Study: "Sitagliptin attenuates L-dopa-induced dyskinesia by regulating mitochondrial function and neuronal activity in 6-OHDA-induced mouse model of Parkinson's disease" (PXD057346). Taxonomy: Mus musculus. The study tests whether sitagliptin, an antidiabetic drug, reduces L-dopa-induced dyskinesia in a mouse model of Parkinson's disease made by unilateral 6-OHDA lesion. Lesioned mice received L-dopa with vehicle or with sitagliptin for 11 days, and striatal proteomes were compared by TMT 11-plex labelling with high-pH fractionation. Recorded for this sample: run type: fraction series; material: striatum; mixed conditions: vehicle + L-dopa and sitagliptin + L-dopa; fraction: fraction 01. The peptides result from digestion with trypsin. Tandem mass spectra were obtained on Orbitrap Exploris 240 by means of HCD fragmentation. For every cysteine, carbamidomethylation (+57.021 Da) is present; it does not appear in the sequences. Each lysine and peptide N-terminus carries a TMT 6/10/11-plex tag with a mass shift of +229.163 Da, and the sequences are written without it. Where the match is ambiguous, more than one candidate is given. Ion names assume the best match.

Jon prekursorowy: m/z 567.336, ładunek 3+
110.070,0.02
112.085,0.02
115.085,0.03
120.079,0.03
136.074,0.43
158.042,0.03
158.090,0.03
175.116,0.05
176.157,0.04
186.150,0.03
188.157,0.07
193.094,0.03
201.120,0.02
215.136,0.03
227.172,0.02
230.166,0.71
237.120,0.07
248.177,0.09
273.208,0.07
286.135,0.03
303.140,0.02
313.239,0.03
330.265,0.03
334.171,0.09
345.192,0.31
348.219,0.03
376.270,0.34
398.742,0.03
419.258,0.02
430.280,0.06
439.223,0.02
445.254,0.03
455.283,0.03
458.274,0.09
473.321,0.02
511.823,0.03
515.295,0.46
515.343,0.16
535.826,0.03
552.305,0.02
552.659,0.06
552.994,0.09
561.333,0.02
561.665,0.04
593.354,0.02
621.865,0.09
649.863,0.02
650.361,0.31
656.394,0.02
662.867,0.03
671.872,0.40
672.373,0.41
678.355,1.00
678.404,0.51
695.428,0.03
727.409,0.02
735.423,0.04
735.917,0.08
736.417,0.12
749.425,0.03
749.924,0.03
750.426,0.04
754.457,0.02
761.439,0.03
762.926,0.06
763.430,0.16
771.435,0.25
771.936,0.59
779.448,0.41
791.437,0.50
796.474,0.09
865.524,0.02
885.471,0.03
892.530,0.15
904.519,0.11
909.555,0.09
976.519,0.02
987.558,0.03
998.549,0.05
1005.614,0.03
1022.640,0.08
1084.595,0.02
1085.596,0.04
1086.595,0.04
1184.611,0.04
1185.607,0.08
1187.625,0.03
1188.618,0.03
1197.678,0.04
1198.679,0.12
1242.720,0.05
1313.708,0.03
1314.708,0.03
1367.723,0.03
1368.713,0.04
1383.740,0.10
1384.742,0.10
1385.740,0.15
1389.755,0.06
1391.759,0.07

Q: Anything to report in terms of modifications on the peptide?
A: No modifications to list.

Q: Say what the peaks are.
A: 376.270 -> y1 +K, 695.428 -> y3 +YR, 348.219 -> y3(2+), 796.474 -> y4 +T, 398.742 -> y4(2+), 909.555 -> y5 +I, 455.283 -> y5(2+), 1022.640 -> y6 +I, 511.823 -> y6(2+), 593.354 -> y7(2+) +Y, 1242.720 -> y8 +G, 621.865 -> y8(2+), 678.404 -> y9(2+) +L, 345.192 -> b1 +D, 458.274 -> b2 +L, 515.295 -> b3 +G, 678.355 -> b4 +Y, 791.437 -> b5 +I, 904.519 -> b6 +I, 662.867 -> b9(2+) +TYR, 515.343 -> y2-17, 779.448 -> y4-17, 892.530 -> y5-17, 1005.614 -> y6-17, 987.558 -> b7-18, 430.280 -> a2, 650.361 -> a4, 561.333 -> precursor-18(3+), 215.136 -> IT internal, 227.172 -> II internal, 334.171 -> LGY internal, 112.085 -> imm. R-17, 136.074 -> imm. Y, 230.166 -> intact tag, 561.665 -> precursor-18(3+)+i

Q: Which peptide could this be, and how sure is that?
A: DLGYIITYRK
Chance of being right: 99%
Runners-up: none close

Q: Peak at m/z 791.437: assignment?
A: The peak at m/z 791.437 is assigned to b5, which represents the first 5 residues (DLGYI), charge 1+.